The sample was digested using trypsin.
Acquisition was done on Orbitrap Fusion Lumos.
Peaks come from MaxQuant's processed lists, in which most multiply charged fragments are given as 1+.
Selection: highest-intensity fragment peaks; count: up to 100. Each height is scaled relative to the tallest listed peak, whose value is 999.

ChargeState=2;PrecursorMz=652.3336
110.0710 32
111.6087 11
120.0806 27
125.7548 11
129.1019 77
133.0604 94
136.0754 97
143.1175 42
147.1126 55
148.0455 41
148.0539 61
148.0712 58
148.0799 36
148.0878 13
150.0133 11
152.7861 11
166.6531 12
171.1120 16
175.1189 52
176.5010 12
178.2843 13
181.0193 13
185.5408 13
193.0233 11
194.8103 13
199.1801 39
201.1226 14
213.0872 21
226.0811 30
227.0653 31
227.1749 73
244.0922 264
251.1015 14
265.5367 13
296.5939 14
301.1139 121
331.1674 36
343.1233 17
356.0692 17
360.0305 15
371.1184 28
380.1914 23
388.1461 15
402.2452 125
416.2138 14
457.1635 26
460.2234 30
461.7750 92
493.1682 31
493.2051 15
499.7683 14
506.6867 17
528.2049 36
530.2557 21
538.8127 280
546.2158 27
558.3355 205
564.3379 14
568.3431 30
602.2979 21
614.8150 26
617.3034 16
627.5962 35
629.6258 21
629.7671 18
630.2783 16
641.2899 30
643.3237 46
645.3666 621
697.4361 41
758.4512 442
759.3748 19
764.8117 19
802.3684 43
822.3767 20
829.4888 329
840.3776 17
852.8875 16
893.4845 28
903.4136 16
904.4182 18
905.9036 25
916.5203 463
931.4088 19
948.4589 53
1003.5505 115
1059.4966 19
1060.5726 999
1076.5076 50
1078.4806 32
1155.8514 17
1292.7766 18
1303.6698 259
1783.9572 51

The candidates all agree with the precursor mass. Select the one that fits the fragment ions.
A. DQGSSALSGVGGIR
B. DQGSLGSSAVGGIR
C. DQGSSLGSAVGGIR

Final answer: A, DQGSSALSGVGGIR. Looking at matched b and y ions, we get 13 for A, 8 for B and 9 for C.

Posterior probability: 0.99
Peak assignments: int(GI-28) = 143.1175; int(GI) = 171.1120; y1 = 175.1189; int(LS) = 201.1226; b2-18 = 226.0811; b2-17 = 227.0653; b2 = 244.0922; b3 = 301.1139; b4-17 = 371.1184; b4 = 388.1461; y4 = 402.2452; b5-18 = 457.1635; b6-18 = 528.2049; b6 = 546.2158; y6 = 558.3355; b7-18 = 641.2899; p-18(2+) = 643.3237; y7 = 645.3666; y8 = 758.4512; y9 = 829.4888; y10 = 916.5203; y11 = 1003.5505; y12 = 1060.5726